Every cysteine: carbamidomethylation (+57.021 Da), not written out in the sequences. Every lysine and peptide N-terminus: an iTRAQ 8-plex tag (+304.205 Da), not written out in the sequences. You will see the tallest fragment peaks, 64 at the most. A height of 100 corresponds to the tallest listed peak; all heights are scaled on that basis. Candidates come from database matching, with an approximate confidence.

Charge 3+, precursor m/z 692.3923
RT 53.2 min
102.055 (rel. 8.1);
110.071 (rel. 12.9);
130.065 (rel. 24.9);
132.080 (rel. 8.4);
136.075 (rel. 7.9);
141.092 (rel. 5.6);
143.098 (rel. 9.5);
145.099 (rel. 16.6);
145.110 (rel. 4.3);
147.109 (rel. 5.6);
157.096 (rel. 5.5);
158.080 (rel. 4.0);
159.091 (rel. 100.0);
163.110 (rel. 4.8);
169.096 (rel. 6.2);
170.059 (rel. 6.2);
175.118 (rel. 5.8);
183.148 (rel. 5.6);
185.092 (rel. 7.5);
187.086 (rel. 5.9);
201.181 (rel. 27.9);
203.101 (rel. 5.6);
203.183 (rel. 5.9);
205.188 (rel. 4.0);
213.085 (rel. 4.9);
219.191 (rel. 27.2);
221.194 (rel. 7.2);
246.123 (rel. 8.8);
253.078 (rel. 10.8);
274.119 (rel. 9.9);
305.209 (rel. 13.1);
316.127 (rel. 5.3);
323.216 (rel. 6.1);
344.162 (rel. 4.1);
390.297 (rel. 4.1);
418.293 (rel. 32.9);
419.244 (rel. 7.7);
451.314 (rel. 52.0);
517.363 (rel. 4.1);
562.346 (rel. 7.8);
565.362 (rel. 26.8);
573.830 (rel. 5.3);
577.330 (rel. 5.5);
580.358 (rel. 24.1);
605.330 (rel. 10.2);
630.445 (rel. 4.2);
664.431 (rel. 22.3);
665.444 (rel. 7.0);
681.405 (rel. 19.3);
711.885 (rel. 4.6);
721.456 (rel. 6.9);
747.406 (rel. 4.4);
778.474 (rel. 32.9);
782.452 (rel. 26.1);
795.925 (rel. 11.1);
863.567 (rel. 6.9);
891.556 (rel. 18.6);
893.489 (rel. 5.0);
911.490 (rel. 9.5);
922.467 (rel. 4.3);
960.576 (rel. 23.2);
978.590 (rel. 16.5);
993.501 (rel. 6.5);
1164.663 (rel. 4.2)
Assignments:
mz,ion
451.314,y1
580.358,y2
681.405,y3
782.452,y4
911.490,y5
418.293,b1
565.362,b2
664.431,b3
721.456,b4
778.474,b5
891.556,b6
978.590,b7
1164.663,b8
562.346,y2-H2O
893.489,y5-H2O
960.576,b7-H2O
390.297,a1
863.567,a6
157.096,VG internal
185.092,TT-H2O internal
203.101,TT internal
246.123,SW-CO internal
274.119,SW internal
316.127,WE internal
102.055,immonium E
159.091,immonium W
305.209,tag ion
Candidate sequences:
  LFVGGLSWETTEK - confident, 99%
Modified residues: only the fixed ones
Chemical formula: C82[13C]14H151N21[15N]2O27
Monoisotopic mass: 2074.1560 Da
Error: -0.5 ppm
Cleavages seen: 12 of 12
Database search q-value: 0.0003

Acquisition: Origin (species): Penaeus vannamei. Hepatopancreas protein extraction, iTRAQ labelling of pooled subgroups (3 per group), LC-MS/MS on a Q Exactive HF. Sample conditions: material: hepatopancreas; treatment: white spot syndrome virus infection; time: 12 h post infection. Enzyme used for proteolysis: trypsin. The data come from Q Exactive HF.